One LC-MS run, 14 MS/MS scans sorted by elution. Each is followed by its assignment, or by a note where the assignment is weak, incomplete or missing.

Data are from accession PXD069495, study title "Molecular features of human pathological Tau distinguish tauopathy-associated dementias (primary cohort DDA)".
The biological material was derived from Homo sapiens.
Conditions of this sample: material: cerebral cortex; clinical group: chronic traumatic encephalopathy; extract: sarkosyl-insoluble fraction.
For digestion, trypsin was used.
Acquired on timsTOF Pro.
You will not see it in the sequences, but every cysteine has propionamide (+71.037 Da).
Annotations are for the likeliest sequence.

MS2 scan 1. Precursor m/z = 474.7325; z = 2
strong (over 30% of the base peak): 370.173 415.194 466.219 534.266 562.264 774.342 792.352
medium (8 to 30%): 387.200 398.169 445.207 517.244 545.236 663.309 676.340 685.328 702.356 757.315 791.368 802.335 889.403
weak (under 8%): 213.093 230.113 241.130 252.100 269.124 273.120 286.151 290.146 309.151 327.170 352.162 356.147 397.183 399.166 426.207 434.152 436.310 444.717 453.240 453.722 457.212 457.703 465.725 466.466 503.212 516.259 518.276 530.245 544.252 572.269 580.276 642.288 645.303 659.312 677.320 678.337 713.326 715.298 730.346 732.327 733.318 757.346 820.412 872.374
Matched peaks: 269.124 b2-NH3; 273.120 y2-NH3; 286.151 b2; 290.146 y2; 370.173 y3-NH3; 387.200 y3; 397.183 b3-H2O; 398.169 b3-NH3; 415.194 b3; 465.725 precursor-H2O++; 466.219 precursor-NH3++; 503.212 int. EEFP; 516.259 y4-H2O; 517.244 y4-NH3; 534.266 y4; 544.252 b4-H2O; 545.236 b4-NH3; 562.264 b4; 642.288 b5-NH3; 645.303 y5-H2O; 659.312 b5; 663.309 y5; 757.315 b6-NH3; 774.342 b6; 792.352 y6
Match: REEFPDR (confident, 99%)
Elemental formula: C40H61N13O14
Peptide ends: one end was not made by the enzyme
Order not shown by the fragments: none

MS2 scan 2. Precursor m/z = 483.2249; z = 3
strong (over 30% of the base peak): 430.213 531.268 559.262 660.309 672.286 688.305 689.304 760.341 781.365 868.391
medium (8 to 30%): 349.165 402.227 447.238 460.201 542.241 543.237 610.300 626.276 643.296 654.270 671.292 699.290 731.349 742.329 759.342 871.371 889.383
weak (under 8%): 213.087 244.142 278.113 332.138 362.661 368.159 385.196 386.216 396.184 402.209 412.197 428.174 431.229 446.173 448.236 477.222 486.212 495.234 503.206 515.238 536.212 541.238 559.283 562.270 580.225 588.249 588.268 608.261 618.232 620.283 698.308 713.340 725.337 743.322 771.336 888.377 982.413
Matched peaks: 213.087 int. ET[Dehydrated]; 244.142 b2; 332.138 y2-NH3; 349.165 y2; 402.227 a3; 460.201 y3-NH3; 477.222 y3; 486.212 b8++; 531.268 a4; 541.238 b9-H2O++; 543.237 y4-NH3; 559.262 b4; 660.309 a5; 671.292 y5-H2O; 688.305 b5; 689.304 y5; 731.349 a6; 759.342 b6; 760.341 y6; 888.377 b7; 889.383 y7
Match: RSWEEAET[Dehydrated]QCR (probable, 90%)
Elemental formula: C59H90N20O21S
Protein's organism: Homo sapiens
Order not shown by the fragments: R1-S2, W3-E4, C10-R11

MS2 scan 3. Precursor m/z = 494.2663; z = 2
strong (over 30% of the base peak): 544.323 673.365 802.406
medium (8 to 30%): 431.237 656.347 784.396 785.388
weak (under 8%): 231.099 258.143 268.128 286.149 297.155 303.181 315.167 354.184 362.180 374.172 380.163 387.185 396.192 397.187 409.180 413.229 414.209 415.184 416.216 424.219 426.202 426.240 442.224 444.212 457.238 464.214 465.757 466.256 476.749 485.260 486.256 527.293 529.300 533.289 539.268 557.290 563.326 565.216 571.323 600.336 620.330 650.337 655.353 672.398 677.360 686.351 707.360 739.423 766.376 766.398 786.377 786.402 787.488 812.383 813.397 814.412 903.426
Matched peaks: 258.143 int. KE; 286.149 y2-NH3; 297.155 b3-H2O; 303.181 y2; 315.167 b3; 413.229 y3-H2O; 414.209 y3-NH3; 416.216 a4; 426.202 b4-H2O; 431.237 y3; 444.212 b4; 457.238 y7-NH3++; 465.757 y7++; 485.260 precursor-H2O++; 527.293 y4-NH3; 529.300 a5; 544.323 y4; 557.290 b5; 655.353 y5-H2O; 656.347 y5-NH3; 673.365 y5; 784.396 y6-H2O; 785.388 y6-NH3; 802.406 y6; 813.397 b7
Match: GKEEIQQR (confident, 99%)
Elemental formula: C40H70N14O15
Protein's organism: Homo sapiens
Peptide ends: one end was not made by the enzyme
Order not shown by the fragments: none

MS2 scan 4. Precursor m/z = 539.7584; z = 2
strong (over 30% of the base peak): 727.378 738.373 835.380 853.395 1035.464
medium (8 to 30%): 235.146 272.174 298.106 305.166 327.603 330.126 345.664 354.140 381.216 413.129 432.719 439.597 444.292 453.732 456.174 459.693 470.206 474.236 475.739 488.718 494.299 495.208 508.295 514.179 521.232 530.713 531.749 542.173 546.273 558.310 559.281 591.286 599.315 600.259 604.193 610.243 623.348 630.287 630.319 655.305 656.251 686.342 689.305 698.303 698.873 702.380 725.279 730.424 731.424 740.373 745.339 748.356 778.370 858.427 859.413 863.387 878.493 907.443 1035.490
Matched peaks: 381.216 y3; 456.174 b5; 494.299 y4; 623.348 y5; 698.303 b7; 738.373 y6; 835.380 y7-H2O; 853.395 y7
Match: AT[Dehydrated]ADDELSFK (likely, 80%) / ATAD[Dehydrated]DELSFK (unlikely, 5%)
Positional isomers that this scan does not fully resolve.
Protein's organism: Homo sapiens

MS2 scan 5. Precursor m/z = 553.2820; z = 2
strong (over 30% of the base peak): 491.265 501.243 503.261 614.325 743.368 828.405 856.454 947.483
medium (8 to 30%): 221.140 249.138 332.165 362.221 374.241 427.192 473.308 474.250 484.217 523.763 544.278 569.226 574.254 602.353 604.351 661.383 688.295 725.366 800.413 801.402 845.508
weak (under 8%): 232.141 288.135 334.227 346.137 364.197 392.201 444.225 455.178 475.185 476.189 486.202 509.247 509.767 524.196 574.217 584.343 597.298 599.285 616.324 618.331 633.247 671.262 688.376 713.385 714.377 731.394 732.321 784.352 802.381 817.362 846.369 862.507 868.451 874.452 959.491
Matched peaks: 288.135 b3-H2O; 374.241 y3; 392.201 y7-NH3++; 473.308 y4; 474.250 y8++; 475.185 int. FS[Dehydrated]EE; 486.202 b5-H2O; 501.243 y9-NH3++; 509.767 y9++; 544.278 precursor-H2O++; 584.343 y5-H2O; 602.353 y5; 633.247 b6; 713.385 y6-H2O; 714.377 y6-NH3; 731.394 y6; 732.321 b7; 800.413 y7; 846.369 b8; 947.483 y8
Match: SAFS[Dehydrated]EEVNIK (probable, 85%) / SAFSE[Dehydrated]EVNIK (unlikely, 5%)
Positional isomers that this scan does not fully resolve.
Elemental formula: C49H76N12O17
Protein's organism: Homo sapiens
Order not shown by the fragments: I9-K10

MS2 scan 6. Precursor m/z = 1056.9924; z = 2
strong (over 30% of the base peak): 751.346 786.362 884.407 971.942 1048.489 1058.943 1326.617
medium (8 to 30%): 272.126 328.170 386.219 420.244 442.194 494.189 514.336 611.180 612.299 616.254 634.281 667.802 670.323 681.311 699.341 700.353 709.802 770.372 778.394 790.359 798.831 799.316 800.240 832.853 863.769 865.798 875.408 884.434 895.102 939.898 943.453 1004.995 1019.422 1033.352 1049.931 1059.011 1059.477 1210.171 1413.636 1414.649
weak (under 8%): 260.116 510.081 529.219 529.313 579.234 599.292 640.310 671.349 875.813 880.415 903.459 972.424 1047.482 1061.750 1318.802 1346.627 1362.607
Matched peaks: 386.219 y3; 442.194 int. SPEQ; 681.311 b7-H2O; 699.341 b7; 786.362 b8; 875.408 y16-H2O++; 884.407 y16++; 972.424 y8; 1047.482 precursor-H2O++; 1326.617 y12; 1413.636 y13; 1414.649 y13 M+1
Match: GLSSPEQSPGTVEENVDNPR via the M+1 peak (unlikely, 25%)

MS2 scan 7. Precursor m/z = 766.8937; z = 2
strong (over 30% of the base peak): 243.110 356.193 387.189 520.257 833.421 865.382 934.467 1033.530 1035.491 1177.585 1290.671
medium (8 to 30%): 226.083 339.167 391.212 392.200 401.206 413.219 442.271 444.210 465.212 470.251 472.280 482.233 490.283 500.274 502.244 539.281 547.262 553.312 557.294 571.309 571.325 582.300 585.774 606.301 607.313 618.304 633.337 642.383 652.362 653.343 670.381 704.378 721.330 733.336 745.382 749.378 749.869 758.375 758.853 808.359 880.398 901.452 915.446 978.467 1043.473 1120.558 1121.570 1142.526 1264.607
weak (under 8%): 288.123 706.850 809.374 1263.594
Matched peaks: 226.083 b2-NH3; 243.110 b2; 339.167 b3-NH3; 356.193 b3; 392.200 y3; 401.206 int. VTEA; 413.219 b4; 482.233 b5-H2O; 502.244 y4-H2O; 520.257 y4; 582.300 b6-NH3; 633.337 y5; 704.378 y6; 758.375 precursor-NH3++; 833.421 y7; 934.467 y8; 1033.530 y9; 1120.558 y10; 1121.570 y10 M+1; 1177.585 y11; 1290.671 y12
Match: NQIGSVTEAIQACK (confident, 99%)
Elemental formula: C63H109N19O23S
Protein's organism: Homo sapiens
Peptide ends: one end was not made by the enzyme
Order not shown by the fragments: N1-Q2, A12-K14

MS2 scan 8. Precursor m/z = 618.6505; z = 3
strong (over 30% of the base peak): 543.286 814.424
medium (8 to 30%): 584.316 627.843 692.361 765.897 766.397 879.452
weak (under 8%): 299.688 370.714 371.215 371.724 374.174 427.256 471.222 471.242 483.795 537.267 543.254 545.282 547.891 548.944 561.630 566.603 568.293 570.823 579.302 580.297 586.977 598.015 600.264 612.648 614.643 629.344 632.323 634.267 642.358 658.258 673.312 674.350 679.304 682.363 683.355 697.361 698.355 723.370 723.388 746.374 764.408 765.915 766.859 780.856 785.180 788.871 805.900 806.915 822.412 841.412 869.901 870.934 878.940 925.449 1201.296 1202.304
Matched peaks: 370.714 y7++; 374.174 int. EPF; 427.256 y8++; 471.222 b4; 483.795 y9++; 543.286 y14+++; 570.823 y10++; 584.316 y6; 600.264 b5; 612.648 precursor-H2O+++; 627.843 y11++; 683.355 y12-H2O++; 692.361 y12++; 723.388 y7-NH3; 765.897 y13++; 766.397 y13++ M+1; 805.900 y14-NH3++; 814.424 y14++; 878.940 y15++
Match: PEPFENCLLRPGSPAR (confident, 99%)
Elemental formula: C81H128N24O24S
Protein's organism: Homo sapiens
Peptide ends: one end was not made by the enzyme
Order not shown by the fragments: P11-R16

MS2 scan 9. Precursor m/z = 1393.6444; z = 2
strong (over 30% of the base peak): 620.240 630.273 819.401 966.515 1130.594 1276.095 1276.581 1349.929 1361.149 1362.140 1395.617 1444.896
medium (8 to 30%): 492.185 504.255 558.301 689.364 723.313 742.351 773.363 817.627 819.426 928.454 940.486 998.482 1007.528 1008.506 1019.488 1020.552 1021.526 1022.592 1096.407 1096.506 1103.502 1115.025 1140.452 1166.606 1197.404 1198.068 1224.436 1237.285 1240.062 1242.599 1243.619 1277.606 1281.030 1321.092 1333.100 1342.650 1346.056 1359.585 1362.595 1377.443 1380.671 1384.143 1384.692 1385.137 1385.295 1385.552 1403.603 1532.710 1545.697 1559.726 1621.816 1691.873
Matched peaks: none made
Match: none found

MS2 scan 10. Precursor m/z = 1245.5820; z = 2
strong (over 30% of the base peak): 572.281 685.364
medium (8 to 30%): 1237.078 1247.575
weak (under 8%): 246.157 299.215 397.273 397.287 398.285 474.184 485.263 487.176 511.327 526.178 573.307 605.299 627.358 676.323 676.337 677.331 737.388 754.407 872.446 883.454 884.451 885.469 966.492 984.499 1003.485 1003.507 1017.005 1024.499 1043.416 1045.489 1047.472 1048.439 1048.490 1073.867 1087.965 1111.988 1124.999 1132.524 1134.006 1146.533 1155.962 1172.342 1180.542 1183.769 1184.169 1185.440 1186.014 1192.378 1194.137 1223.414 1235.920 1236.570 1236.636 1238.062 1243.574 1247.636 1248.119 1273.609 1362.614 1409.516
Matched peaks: 246.157 y2; 397.287 b4; 474.184 int. DQET; 487.176 int. NDQE; 511.327 b5; 572.281 y5; 685.364 y6; 737.388 b7-NH3; 754.407 b7; 883.454 b8; 966.492 b9-H2O; 984.499 b9; 1024.499 b10-NH3; 1045.489 y8; 1087.965 y19-H2O++; 1146.533 y9; 1180.542 y21-NH3++; 1236.570 precursor-H2O++; 1237.078 precursor-NH3++; 1243.574 b12; 1247.575 y10; 1362.614 y11
Match: ILAVNDQETGSDTTCWLPNDAR (confident, 99%)
Elemental formula: C104H164N30O39S
Protein's organism: Homo sapiens
Peptide ends: one end was not made by the enzyme
Order not shown by the fragments: I1-V4, D6-Q7, G10-S11, C15-W16, P18-D20, A21-R22

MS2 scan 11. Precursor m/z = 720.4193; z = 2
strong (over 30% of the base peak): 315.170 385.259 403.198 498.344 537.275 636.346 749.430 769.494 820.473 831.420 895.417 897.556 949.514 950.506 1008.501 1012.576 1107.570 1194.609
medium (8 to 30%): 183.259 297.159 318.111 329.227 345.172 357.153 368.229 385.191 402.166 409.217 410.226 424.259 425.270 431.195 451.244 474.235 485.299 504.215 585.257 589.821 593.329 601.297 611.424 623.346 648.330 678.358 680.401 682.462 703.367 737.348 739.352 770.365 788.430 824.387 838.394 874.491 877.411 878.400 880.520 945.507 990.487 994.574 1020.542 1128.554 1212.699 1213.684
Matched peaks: 297.159 b4-H2O; 315.170 b4; 368.229 y3-NH3; 385.259 y3; 402.166 int. DQSA; 498.344 y4; 611.424 y5; 682.462 y6; 769.494 y7; 880.520 y8-NH3; 897.556 y8; 994.574 y9-H2O; 1012.576 y9; 1212.699 y11
Match: AGVSLDQSALLPLR (confident, 99%)
Elemental formula: C63H110N18O20
Protein's organism: Homo sapiens
Peptide ends: one end was not made by the enzyme
Order not shown by the fragments: A1-V3, P12-R14

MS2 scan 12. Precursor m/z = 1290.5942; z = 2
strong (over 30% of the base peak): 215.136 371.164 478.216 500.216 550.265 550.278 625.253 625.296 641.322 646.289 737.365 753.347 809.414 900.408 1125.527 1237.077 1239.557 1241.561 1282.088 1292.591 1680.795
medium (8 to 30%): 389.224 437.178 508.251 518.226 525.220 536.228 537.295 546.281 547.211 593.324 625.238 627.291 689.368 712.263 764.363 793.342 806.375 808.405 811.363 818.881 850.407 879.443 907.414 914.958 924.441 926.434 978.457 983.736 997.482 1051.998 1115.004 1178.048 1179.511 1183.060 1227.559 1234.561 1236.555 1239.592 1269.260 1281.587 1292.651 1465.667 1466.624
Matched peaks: 215.136 b2; 478.216 y5; 641.322 b6; 753.347 y7; 809.414 b8; 900.408 y8; 907.414 b9-NH3; 924.441 b9; 1125.527 b11; 1239.557 b12; 1281.587 precursor-NH3++; 1282.088 precursor-NH3++ M+1; 1465.667 b14
Match: TLQPSNPADSNNPETLFQFSDSVA via the M+1 peak (unlikely, 35%) / TLQPSNPADSNN[Deamidated]PETLFQFSDSVA (unlikely, 10%) / TLQPSNPADSN[Deamidated]NPETLFQFSDSVA (unlikely, 5%)

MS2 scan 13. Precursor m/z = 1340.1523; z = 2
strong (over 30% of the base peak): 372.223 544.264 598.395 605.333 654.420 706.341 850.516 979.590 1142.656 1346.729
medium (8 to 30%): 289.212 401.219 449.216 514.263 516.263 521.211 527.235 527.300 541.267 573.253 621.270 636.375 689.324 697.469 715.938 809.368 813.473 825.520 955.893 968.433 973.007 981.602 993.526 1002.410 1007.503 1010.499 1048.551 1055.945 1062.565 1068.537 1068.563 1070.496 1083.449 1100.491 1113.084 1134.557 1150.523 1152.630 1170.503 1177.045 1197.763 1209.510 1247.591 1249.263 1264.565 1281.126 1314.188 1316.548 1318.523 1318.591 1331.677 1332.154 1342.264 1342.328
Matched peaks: 372.223 y4; 541.267 b6-H2O; 598.395 y6; 697.469 y7; 706.341 b7; 825.520 y8; 968.433 b9; 979.590 y10; 1083.449 b10; 1142.656 y11; 1170.503 b11; 1346.729 y13
Match: VSDSGLFFDDSYGFYPGQVLIGPAK (probable, 90%)
Elemental formula: C126H179N27O38
Protein's organism: Homo sapiens
Peptide ends: one end was not made by the enzyme
Order not shown by the fragments: V1-F7, F8-D9, G13-F14, P16-G17, G22-K25

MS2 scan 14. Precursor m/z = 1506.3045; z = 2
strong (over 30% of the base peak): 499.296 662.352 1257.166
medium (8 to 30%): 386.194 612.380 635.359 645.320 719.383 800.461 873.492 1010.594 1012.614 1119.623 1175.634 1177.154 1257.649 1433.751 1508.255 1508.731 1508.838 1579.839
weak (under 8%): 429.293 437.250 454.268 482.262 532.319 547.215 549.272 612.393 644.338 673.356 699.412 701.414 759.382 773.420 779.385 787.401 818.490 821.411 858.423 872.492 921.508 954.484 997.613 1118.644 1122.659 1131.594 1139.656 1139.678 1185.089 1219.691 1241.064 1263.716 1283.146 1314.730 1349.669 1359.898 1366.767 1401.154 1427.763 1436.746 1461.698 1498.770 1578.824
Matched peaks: 482.262 b5-NH3; 499.296 b5; 612.380 y6; 644.338 b6-H2O; 645.320 b6-NH3; 662.352 b6; 673.356 int. PIFVTD; 699.412 y7; 800.461 y8; 872.492 b8; 1010.594 y10; 1118.644 b10; 1175.634 y22++; 1219.691 b11; 1257.166 y23++; 1366.767 y13; 1433.751 b13; 1578.824 y15
Match: ASNLIYPIFVTDVPDDIQPITSLPGVAR (probable, 90%)
Elemental formula: C138H219N33O42
Protein's organism: Homo sapiens
Peptide ends: one end was not made by the enzyme
Order not shown by the fragments: A1-I5, P7-I8, F9-V10, D12-V13, P14-D15, D16-Q18, P19-I20, L23-R28